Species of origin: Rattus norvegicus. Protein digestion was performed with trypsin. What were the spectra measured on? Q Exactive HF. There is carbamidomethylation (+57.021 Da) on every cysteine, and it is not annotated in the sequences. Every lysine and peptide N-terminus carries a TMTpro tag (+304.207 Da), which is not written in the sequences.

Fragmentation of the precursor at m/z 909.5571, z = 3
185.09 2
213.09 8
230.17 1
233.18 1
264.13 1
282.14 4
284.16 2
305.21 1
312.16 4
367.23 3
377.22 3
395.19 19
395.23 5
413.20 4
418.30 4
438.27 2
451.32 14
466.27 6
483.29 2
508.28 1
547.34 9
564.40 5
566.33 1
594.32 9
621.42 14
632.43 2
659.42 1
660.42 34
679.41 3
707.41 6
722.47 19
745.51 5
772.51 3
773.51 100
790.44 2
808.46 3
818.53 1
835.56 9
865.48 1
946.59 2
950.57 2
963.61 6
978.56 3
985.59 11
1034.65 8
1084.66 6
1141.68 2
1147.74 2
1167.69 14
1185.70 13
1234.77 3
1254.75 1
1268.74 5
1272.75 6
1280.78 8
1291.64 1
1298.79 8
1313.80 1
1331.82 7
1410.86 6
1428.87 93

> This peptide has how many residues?
Residue count: 20.

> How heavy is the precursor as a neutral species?
Computed: 2725.649 Da. Method: (m/z − 1.00728) × 3.

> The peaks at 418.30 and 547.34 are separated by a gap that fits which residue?
Difference 129.04, in line with glutamate (E) (residue mass 129.04).

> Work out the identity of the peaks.
int. PS (185.09); int. PD (213.09); int. PPS-H2O (264.13); int. PPS (282.14); whole tag (305.21); int. PDV (312.16); int. IPPS (395.23); int. PDVT (413.20); b(1) (418.30); y(1) (451.32); int. PPSIA (466.27); b(2) (547.34); y(2) (564.40); int. PPSIAQ (594.32); y(3) (621.42); a(3) (632.43); b(3) (660.42); y(4) (722.47); a(4) (745.51); b(4) (773.51); y(5)-NH3 (818.53); y(5) (835.56); y(6)-NH3 (946.59); y(6) (963.61); b(6) (985.59); y(7) (1034.65); b(7) (1084.66); y(8) (1147.74); b(8)-H2O (1167.69); b(8) (1185.70); y(9) (1234.77); b(9)-H2O (1280.78); b(9) (1298.79); y(10)-H2O (1313.80); y(10) (1331.82); y(11)-H2O (1410.86); y(11) (1428.87)

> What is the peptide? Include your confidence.
LELIPDVTIPPSIAQLTGLK
Match probability: 0.99

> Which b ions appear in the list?
b1, b2, b3, b4, b6, b7, b8 and b9.